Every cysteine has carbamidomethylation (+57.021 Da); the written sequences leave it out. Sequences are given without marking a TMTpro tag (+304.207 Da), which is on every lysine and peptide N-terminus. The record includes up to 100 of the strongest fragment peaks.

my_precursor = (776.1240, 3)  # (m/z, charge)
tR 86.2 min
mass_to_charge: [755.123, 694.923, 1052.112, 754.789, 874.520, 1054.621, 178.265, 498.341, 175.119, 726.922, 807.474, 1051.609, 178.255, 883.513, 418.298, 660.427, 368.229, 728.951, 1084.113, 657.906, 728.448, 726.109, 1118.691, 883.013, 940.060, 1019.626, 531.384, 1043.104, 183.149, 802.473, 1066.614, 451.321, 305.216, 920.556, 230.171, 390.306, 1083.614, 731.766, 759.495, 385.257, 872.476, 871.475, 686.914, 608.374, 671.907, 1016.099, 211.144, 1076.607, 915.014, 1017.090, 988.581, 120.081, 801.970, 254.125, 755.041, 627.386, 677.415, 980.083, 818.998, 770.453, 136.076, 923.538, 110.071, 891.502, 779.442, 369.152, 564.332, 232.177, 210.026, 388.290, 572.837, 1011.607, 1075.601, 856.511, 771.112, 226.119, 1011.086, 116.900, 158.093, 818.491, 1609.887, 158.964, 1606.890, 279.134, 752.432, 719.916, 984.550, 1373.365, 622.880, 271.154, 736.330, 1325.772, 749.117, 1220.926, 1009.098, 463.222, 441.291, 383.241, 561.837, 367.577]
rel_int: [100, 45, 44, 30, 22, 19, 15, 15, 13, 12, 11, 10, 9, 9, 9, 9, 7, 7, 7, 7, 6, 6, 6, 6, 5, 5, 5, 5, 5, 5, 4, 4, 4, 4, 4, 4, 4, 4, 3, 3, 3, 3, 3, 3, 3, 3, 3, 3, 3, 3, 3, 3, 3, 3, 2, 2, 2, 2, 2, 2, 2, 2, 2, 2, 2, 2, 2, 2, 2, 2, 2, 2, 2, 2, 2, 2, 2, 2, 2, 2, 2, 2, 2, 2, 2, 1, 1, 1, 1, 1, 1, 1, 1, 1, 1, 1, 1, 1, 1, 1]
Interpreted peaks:
- 175.12: y(1) +R
- 385.26: y(3) +PI
- 498.34: y(4) +L
- 627.39: y(5) +E
- 871.48: y(7) +PM[Oxidation]
- 984.55: y(8) +L
- 1083.61: y(9) +V
- 726.92: y(12)++ +NRV
- 418.30: b(1) +L
- 531.38: b(2) +L
- 660.43: b(3) +E
- 759.50: b(4) +V
- 874.52: b(5) +D
- 572.84: b(7)++ +NR
- 671.91: b(9)++ +VV
- 728.45: b(10)++ +L
- 915.01: b(13)++ +PM[Oxidation]E
- 158.09: y(1)-NH3
- 368.23: y(3)-NH3
- 807.47: y(7)-CH4SO
- 920.56: y(8)-CH4SO
- 1019.63: y(9)-CH4SO
- 1118.69: y(10)-CH4SO
- 694.92: y(12)-CH4SO++
- 856.51: b(5)-H2O
- 1325.77: b(9)-NH3
- 1011.09: b(15)-H2O++
- 390.31: a(1)
- 754.79: precursor-CH4SO+++
- 770.45: precursor-NH3+++
- 305.22: tag ion
- 728.95: b(10)++ M+1
- 872.48: y(7) M+1
Sequence: LLEVDNRVVLPM[Oxidation]ELPIR
Assignment confidence: 99%
Modified residues: oxidation on M12
Molecular formula: C98[13C]7H181N25[15N]2O29S
Cleavages seen: 13 of 16
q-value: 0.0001
Stretches of unproven order: N6-R7, P11-M12, P15-I16

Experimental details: Taxon: Mus musculus. Sample details: material: heart. The enzyme used for digestion was trypsin. Note that the data were acquired on Orbitrap Fusion Lumos with HCD fragmentation.